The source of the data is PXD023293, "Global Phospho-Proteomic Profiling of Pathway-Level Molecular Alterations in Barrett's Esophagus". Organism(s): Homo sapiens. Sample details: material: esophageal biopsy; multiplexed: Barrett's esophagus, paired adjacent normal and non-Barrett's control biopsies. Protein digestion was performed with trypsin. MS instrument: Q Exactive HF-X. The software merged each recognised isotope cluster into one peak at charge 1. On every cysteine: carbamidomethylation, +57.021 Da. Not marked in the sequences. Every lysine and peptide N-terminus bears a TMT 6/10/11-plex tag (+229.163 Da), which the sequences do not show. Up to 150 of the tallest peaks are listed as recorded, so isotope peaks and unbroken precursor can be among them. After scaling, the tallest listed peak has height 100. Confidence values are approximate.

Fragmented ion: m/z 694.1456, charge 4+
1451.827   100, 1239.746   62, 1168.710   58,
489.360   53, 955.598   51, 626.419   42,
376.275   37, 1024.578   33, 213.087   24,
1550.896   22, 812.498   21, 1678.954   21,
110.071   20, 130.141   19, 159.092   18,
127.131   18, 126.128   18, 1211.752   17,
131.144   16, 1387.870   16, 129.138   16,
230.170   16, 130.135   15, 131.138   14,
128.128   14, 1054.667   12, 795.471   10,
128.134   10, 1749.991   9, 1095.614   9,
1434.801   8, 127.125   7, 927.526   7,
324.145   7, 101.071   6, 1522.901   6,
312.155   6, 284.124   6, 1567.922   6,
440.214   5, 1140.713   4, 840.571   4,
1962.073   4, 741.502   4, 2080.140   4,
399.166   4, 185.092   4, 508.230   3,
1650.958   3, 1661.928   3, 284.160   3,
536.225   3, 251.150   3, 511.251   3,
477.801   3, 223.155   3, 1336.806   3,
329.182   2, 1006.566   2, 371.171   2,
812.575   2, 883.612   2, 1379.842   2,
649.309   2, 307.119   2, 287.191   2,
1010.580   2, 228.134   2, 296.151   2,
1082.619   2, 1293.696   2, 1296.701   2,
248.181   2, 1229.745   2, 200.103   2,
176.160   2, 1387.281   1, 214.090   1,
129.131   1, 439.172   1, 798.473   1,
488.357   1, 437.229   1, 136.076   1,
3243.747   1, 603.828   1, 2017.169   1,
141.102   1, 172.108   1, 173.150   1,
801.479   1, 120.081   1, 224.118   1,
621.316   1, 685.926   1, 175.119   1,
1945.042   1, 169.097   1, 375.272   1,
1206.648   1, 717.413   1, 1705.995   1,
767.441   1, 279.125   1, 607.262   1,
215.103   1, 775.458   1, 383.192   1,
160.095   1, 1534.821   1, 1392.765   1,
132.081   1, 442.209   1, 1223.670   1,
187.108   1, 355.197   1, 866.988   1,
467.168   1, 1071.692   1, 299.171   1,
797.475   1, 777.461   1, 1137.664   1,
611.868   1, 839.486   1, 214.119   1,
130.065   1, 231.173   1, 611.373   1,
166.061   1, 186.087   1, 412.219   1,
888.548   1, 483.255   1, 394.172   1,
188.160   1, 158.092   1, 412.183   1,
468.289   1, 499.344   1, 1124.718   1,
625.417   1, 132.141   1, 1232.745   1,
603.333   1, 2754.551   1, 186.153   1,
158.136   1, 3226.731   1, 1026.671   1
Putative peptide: GPKVDVNAPDVQAPDWHLK
ID confidence: 0.99
Modified residues: only the fixed ones
Mass error: +0.1 ppm
Matched intensity: 90%
Cleavages seen: 17 of 18
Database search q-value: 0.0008
From protein: Neuroblast differentiation-associated protein AHNAK (AHNAK, Q09666)
Protein positions: 2491-2509
Precursor neutral mass: 2772.553 Da
Stretches of unproven order: P2-K3
Fragment ions: Imm-Q = 101.071; Imm-H = 110.071; reporter ion = 126.128; reporter ion = 127.125; reporter ion = 127.131; reporter ion = 128.128; reporter ion = 128.134; reporter ion = 129.131; reporter ion = 129.138; reporter ion = 130.135; reporter ion = 130.141; reporter ion = 131.138; reporter ion = 131.144; reporter ion 13C = 132.141; int. AP-CO = 141.102; int. NA-CO = 158.092; Imm-W = 159.092; Imm-W 13C = 160.095; int. AP = 169.097; int. QA-CO = 172.108; int. PD-CO = 185.092; int. NA = 186.087; int. VD-CO = 187.108; int. QA = 200.103; int. PD = 213.087; int. PD 13C = 214.090; int. VN = 214.119; int. VD = 215.103; int. HL-CO = 223.155; int. VQ = 228.134; cleaved tag = 230.170; cleaved tag 13C = 231.173; int. HL = 251.150; int. APD = 284.124; b1 = 287.191; int. WH-CO = 296.151; int. VQA = 299.171; int. PDV = 312.155; int. WH = 324.145; y1 = 376.275; int. APDV = 383.192; int. PDW = 399.166; int. QAPD = 412.183; int. WHL = 437.229; int. DWH = 439.172; int. PDVQ = 440.214; y2 = 489.360; int. PDVQA = 511.251; int. PDWH = 536.225; y8-H2O 2+ = 603.333; y8-NH3 2+ = 603.828; b8-H2O 2+ = 611.373; b8-NH3 2+ = 611.868; y3 = 626.419; int. PDWHL = 649.309; b10-H2O 2+ = 717.413; b3 = 741.502; b11-NH3 2+ = 767.441; y4-NH3 = 795.471; y4 = 812.498; a4 = 812.575; b4 = 840.571; b13-NH3 2+ = 866.988; y5 = 927.526; b5 = 955.598; y6-H2O = 1006.566; y6 = 1024.578; a6 = 1026.671; b6 = 1054.667; y7 = 1095.614; a7 = 1140.713; b7 = 1168.710; y8-NH3 = 1206.648; a8 = 1211.752; y8 = 1223.670; b8 = 1239.746; b9 = 1336.806; parent 2+ = 1387.281; b10-NH3 = 1434.801; b10 = 1451.827; a11 = 1522.901; y11 = 1534.821; b11 = 1550.896; a12 = 1650.958; b12-NH3 = 1661.928; b12 = 1678.954; b13 = 1749.991; b15-NH3 = 1945.042; b15 = 1962.073